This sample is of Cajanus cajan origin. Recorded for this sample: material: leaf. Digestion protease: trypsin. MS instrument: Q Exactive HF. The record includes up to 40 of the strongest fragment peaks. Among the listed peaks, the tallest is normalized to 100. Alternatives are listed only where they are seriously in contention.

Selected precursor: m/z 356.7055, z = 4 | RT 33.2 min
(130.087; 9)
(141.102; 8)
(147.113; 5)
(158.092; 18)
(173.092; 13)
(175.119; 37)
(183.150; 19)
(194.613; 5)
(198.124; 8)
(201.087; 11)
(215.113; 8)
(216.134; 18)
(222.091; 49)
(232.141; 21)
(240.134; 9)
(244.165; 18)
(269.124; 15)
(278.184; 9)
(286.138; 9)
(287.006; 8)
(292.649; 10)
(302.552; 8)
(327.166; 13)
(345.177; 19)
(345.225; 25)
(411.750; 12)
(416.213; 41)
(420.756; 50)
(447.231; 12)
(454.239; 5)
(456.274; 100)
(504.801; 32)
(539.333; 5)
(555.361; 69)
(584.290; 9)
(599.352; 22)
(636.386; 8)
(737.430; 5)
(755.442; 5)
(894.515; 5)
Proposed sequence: SKEAPAERPILGR [very strong, 99%]
Error: -1.0 ppm
Bonds covered: 9 of 12
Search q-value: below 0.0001
Organism: Cajanus cajan
Interpreted peaks:
158.09: y1-NH3
173.09: b3²⁺
175.12: y1
198.12: b2-H2O
201.09: internal EA
215.11: y2-NH3
216.13: b2
232.14: y2
240.13: internal APA
278.18: y5²⁺
327.17: b3-H2O
345.18: b3
345.23: y3
411.75: y7-H2O²⁺
416.21: b4
420.76: y7²⁺
454.24: internal PAER
456.27: y8²⁺
504.80: y9²⁺
555.36: y5
894.52: y8-NH3